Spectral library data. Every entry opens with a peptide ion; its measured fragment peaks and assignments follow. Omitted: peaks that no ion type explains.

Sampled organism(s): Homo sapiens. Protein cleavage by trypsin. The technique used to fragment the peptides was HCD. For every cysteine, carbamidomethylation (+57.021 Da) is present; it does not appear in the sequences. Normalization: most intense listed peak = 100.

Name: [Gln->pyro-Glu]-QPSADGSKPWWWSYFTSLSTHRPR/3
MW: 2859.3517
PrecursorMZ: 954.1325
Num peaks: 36
136.077 4 imm Y
159.078 4 int(SA)
159.093 10 imm W
181.098 4 a2
209.093 9 b2
255.147 5 y2-NH3
272.173 8 y2
274.104 9 int(SAD)
278.116 4 b3-H2O
284.142 8 int(PW)
296.126 13 b3
331.128 4 int(SADG)
339.170 7 a4
349.153 6 b4-H2O
367.164 10 b4
470.222 4 int(PWW)
482.192 16 b5
539.214 8 b6
601.330 4 y10++
608.236 6 b7-H2O
626.249 5 b7
726.379 7 y12++
819.418 15 y13++
884.768 4 y22+++
912.461 10 y14++
912.959 14 y14++ iso1
948.465 24 p-NH3+++
1005.508 7 y15++
1045.029 4 y16-H2O++
1045.524 9 y16-H2O++ iso1
1054.028 100 y16++
1118.074 10 y17++
1118.578 15 y17++ iso1
1161.596 4 y18++
1190.103 16 y19++
1247.614 7 y20++
Confidence in the match: 0.99

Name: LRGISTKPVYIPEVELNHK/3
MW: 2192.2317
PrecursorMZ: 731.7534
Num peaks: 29
110.072 49 imm H
129.103 28 y1-H2O
130.087 7 y1-NH3
136.076 28 imm Y
147.113 9 y1
169.134 37 int(PV-CO)
197.129 31 int(PV)
201.124 8 int(IS)
227.103 11 int(PE)
284.172 8 y2
360.192 25 int(PVY)
398.215 12 y3
427.267 10 b8++
455.214 8 int(PEVE)
476.801 8 b9++
483.256 18 y8++
511.299 10 y4
558.332 13 b10++
614.874 8 b11++
628.379 13 b6
739.409 11 y6
756.473 61 b7
947.492 8 y8-H2O
948.481 18 y8-NH3
965.506 100 y8
1078.590 11 y9
1200.747 10 a11
1228.742 10 b11
1241.656 9 y10
Confidence in the match: 0.99